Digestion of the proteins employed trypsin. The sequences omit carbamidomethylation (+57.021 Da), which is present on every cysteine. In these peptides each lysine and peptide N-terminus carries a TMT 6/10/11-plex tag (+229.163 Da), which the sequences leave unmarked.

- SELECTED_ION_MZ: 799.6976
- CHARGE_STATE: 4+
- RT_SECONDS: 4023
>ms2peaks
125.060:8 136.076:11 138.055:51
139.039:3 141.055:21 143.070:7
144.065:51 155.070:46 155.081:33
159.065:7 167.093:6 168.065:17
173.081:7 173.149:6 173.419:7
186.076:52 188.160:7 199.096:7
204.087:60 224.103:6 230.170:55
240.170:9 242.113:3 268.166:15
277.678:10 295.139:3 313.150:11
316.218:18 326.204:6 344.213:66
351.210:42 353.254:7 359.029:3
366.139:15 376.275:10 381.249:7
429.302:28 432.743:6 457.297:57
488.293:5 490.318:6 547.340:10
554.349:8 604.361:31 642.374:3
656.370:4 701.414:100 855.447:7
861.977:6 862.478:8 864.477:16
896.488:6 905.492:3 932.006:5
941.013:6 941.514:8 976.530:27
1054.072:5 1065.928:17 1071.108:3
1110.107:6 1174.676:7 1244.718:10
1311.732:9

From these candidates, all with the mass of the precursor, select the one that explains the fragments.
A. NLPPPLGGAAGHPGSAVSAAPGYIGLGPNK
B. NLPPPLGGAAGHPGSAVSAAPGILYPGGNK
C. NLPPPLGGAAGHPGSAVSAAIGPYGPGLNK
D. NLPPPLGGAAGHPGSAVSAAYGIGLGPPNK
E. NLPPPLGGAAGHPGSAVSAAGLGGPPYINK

B = NLPPPLGGAAGHPGSAVSAAPGILYPGGNK. Number of matched b and y ions: 13 for A, 20 for B, 14 for C, 13 for D and 13 for E.

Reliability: 99%
What each peak is: Y immonium (136.076), int PG (155.081), int PGS-H2O (224.103), intact tag (230.170), int PGS (242.113), int PLG (268.166), int PGSA (313.150), a1 (316.218), b1 (344.213), y5²⁺ (351.210), y1 (376.275), int PGIL (381.249), a2 (429.302), y6²⁺ (432.743), b2 (457.297), y2 (490.318), y3 (547.340), b3 (554.349), y4 (604.361), b12²⁺ (656.370), y5 (701.414), b17²⁺ (861.977), b17²⁺ M+1 (862.478), y6 (864.477), b18-H2O²⁺ (896.488), b18²⁺ (905.492), b19-H2O²⁺ (932.006), b19²⁺ (941.013), b19²⁺ M+1 (941.514), b20²⁺ (976.530), p³⁺ (1065.928), b23²⁺ (1110.107), b11 (1174.676), y10 (1244.718), b12 (1311.732)